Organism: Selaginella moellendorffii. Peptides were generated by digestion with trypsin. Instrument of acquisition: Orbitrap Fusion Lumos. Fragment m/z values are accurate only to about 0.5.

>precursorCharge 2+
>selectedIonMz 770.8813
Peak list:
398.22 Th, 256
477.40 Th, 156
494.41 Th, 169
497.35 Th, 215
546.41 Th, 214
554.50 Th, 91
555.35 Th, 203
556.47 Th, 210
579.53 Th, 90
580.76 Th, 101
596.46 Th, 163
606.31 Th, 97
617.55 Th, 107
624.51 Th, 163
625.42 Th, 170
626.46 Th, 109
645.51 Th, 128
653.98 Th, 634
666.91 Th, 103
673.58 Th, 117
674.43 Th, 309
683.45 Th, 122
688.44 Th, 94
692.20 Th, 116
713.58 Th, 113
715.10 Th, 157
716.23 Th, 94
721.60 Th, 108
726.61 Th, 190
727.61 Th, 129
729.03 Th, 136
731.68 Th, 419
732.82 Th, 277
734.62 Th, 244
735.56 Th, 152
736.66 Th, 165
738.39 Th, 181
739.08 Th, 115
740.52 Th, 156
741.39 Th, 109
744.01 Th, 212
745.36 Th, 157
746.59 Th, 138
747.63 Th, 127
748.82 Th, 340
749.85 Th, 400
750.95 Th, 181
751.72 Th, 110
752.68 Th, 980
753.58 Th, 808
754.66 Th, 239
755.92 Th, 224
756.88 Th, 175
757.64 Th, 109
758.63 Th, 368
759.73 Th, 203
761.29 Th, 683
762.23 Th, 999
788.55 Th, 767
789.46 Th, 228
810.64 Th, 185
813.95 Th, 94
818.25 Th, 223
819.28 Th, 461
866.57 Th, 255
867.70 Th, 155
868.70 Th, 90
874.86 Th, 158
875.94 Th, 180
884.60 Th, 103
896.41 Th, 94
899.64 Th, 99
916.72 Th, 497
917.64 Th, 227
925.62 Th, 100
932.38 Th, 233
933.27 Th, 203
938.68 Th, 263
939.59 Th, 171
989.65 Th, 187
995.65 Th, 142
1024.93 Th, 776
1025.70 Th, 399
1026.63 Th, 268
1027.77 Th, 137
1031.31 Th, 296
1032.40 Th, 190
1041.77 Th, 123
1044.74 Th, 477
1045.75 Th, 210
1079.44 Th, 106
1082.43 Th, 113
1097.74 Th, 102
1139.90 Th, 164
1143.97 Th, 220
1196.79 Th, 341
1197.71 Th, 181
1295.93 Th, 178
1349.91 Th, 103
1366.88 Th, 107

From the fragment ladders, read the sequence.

For precursor m/z 770.8813 and charge 2+: neutral mass 1539.748 Da.

Here is the y series, read from the C-terminus and starting from water plus a proton (19.018):
y 546.41: +527.39 = a gap, left open
y 617.55: +71.14 = A
y 674.43: +56.88 = G
y 731.68: +57.25 = G
y 788.55: +56.87 = G
y 916.72: +128.17 = K/Q
y 1044.74: +128.02 = K/Q
y 1143.97: +99.23 = V
Delta mass, final y ion to intact peptide (MH+): 396.79 = a gap, left open

Series: b; read from: N-terminus; start: a proton (1.007):
b 398.22: +397.21 = a gap, left open
b 497.35: +99.13 = V
b 625.42: +128.07 = K/Q
b 810.64: +185.22 = a gap, perhaps A + N, or G + K/Q
b 995.65: +185.01 = a gap, perhaps A + N, or G + K/Q
b 1196.79: +201.14 = a gap, perhaps N + S
b 1295.93: +99.14 = V
b 1366.88: +70.95 = A
Subtract the last b ion from the whole peptide (MH+, less water): 155.86 = R

These steps get as far as (397.21 Da)V(K/Q)(K/Q)GGGA(201.14 Da)VAR, leaving the gaps open.

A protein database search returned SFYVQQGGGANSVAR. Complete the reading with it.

- SFY: calculated 397.164, observed 397.21
- NS: calculated 201.075, observed 201.14
Its calculated mass is 1539.743 Da, and the precursor gives 1539.748.

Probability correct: 99%
Annotated peaks:
546.41 → y5
617.55 → y6
674.43 → y7
731.68 → y8
788.55 → y9
916.72 → y10
1044.74 → y11
1143.97 → y12
653.98 → y13^2
398.22 → b3
497.35 → b4
625.42 → b5
810.64 → b7
995.65 → b10
1196.79 → b12
1295.93 → b13
1366.88 → b14
736.66 → b6-17
1349.91 → b14-17
762.23 → p-18^2
789.46 → y9 M+1
917.64 → y10 M+1
1045.75 → y11 M+1
1197.71 → b12 M+1